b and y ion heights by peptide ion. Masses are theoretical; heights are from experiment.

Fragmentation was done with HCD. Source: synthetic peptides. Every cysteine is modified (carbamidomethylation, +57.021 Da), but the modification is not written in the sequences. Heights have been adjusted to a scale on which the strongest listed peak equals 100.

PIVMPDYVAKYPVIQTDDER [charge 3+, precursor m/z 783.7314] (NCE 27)
175.119	9	y1
211.144	54	b2
304.162	33	y2
310.213	75	b3
419.188	9	y3
441.253	16	b4
536.767	12	y9²⁺
618.299	13	y10²⁺
635.263	7	y5
639.334	7	b11²⁺
717.865	12	y12²⁺
763.322	14	y6
816.396	7	b7
848.931	10	y14²⁺
876.406	22	y7
906.444	6	y15²⁺
915.464	13	b8
954.971	100	y16²⁺
975.474	12	y8
986.502	10	b9
1020.491	45	y17²⁺
1070.025	83	y18²⁺
1072.527	94	y9
1114.597	6	b10
1235.590	38	y10
1277.660	7	b11
1363.685	13	y11
1434.722	9	y12

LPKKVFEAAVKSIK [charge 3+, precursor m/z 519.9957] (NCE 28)
147.113	49	y1
211.144	14	b2
260.197	16	y2
287.700	4	y5²⁺
323.218	10	y6²⁺
339.239	4	b3
347.229	12	y3
357.239	4	b6²⁺
358.737	24	y7²⁺
421.760	10	b7²⁺
423.258	6	y8²⁺
457.279	12	b8²⁺
467.334	2	b4
475.324	14	y4
492.797	14	b9²⁺
496.792	8	y9²⁺
542.332	6	b10²⁺
546.327	10	y10²⁺
566.402	4	b5
574.392	20	y5
606.379	2	b11²⁺
610.374	29	y11²⁺
645.429	20	y6
649.895	14	b12²⁺
674.422	47	y12²⁺
713.471	2	b6
716.466	24	y7
722.948	100	y13²⁺
842.513	6	b7
845.509	8	y8
913.551	2	b8
992.578	6	y9
1083.656	2	b10
1091.646	4	y10
1219.741	2	y11

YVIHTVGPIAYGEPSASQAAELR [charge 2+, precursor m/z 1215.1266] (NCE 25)
513.282	40	b4
614.330	40	b5
713.398	60	b6
770.420	20	b7
1027.519	60	y20²⁺
1029.532	40	y10
1084.061	40	y21²⁺
1659.834	40	y16
1716.855	100	y17

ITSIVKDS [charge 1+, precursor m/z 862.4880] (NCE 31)
215.139	12	b2
302.171	46	b3
349.172	100	y3
415.255	50	b4
448.240	56	y4
514.324	28	b5
561.324	13	y5
648.356	22	y6
757.445	57	b7